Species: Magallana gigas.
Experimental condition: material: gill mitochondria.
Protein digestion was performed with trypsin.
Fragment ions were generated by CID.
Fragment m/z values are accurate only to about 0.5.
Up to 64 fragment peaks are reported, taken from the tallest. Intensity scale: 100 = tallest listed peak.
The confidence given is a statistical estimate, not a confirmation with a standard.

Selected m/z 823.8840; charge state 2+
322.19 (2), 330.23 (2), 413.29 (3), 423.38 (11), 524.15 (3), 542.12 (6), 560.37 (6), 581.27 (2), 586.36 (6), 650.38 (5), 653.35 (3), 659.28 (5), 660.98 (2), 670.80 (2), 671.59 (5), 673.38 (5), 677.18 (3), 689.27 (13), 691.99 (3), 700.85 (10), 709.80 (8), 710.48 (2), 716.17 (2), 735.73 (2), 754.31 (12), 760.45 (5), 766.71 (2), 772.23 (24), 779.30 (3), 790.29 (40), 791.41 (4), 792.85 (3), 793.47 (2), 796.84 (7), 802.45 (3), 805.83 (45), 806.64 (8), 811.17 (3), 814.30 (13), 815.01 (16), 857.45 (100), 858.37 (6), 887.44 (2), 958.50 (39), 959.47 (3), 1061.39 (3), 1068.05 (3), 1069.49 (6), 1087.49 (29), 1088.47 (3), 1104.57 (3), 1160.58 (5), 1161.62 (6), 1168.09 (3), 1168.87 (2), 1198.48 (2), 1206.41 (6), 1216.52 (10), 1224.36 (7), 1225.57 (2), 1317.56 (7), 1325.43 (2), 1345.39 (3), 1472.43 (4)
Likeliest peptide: DLTTEETPSSYTFR (99%)
Modified residues: none
Elemental formula: C71H107N17O28
Monoisotopic mass: 1645.7471 Da
Precursor error: +3.8 ppm
Cleavages seen: 11 of 13
Residues the ladder does not order: D1-L2, F13-R14
Assignments: {"y2": 322.19, "b3": 330.23, "b4-H2O": 413.29, "y3": 423.38, "b5": 560.37, "y4": 586.36, "y11²⁺": 659.28, "y5": 673.38, "b6": 689.27, "y12-H2O²⁺": 700.85, "y12²⁺": 709.80, "y6": 760.45, "b7-H2O": 772.23, "b7": 790.29, "b7 M+1": 791.41, "prec-H2O²⁺": 815.01, "y7": 857.45, "y7 M+1": 858.37, "b8": 887.44, "y8": 958.50, "y8 M+1": 959.47, "b10": 1061.39, "y9-H2O": 1069.49, "y9": 1087.49, "y9 M+1": 1088.47, "y10-H2O": 1198.48, "b11-H2O": 1206.41, "y10": 1216.52, "y11": 1317.56, "b12": 1325.43}